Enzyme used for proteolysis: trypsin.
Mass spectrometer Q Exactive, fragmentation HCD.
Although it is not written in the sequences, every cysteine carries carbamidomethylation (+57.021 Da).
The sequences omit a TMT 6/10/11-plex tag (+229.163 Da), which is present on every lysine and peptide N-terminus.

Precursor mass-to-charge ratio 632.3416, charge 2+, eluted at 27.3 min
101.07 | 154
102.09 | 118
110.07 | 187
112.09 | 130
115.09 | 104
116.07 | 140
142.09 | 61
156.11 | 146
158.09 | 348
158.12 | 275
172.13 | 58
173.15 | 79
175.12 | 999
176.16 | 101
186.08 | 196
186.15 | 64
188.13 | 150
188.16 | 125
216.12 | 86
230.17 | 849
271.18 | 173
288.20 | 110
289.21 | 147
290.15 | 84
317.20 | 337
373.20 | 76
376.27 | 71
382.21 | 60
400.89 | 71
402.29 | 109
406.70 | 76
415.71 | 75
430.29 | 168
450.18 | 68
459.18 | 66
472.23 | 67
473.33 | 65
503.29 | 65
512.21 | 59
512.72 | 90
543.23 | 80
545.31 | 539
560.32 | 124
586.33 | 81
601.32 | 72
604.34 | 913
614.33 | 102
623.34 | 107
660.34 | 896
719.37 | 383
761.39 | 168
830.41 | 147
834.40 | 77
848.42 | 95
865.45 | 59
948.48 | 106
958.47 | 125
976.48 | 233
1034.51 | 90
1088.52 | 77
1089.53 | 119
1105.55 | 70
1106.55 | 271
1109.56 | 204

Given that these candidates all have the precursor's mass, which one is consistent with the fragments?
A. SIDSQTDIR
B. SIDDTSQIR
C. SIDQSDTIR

B

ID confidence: 0.99
Annotation: 175.12 = y1+, 604.34 = y5+, 660.34 = b4+, 230.17 = whole tag, 545.31 = b3+, 719.37 = y6+, 158.09 = y1-NH3+, 317.20 = b1+, 976.48 = b7+, 271.18 = y2-NH3+, 430.29 = b2+, 761.39 = b5+, 101.07 = imm. Q, 289.21 = a1+, 830.41 = b6-H2O+, 112.09 = imm. R-NH3, 958.47 = b7-H2O+, 288.20 = y2+, 402.29 = a2+, 623.34 = precursor-H2O++, 948.48 = a7+, 848.42 = b6+, 586.33 = y5-H2O+, 834.40 = y7+, 503.29 = y4+